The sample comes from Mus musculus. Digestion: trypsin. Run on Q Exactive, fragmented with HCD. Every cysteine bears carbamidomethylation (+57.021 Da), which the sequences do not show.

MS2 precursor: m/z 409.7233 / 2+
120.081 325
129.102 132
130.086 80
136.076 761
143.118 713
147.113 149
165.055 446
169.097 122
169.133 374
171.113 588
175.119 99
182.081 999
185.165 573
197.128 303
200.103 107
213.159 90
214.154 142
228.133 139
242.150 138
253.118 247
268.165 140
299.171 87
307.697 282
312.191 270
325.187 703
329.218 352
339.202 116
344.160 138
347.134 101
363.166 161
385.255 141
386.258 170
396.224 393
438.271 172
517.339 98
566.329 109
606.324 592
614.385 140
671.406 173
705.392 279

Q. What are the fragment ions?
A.
| m/z | ion |
|---|---|
| 182.081 | y1 |
| 253.118 | y2 |
| 171.113 | b2 |
| 242.150 | b3 |
| 339.202 | b4 |
| 438.271 | b5 |
| 566.329 | b6 |
| 363.166 | y3-H2O |
| 143.118 | a2 |
| 214.154 | a3 |
| 268.165 | int. APV |
| 299.171 | int. VQA |
| 325.187 | int. PVQ |
| 396.224 | int. APVQ |
| 136.076 | imm(Y) |

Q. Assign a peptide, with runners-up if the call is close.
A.
1) GLAPVQAY | 0.99

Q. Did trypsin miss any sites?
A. Count: 0.

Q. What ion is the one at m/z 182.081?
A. m/z 182.081 is y1: the last residue (Y), charge 1+.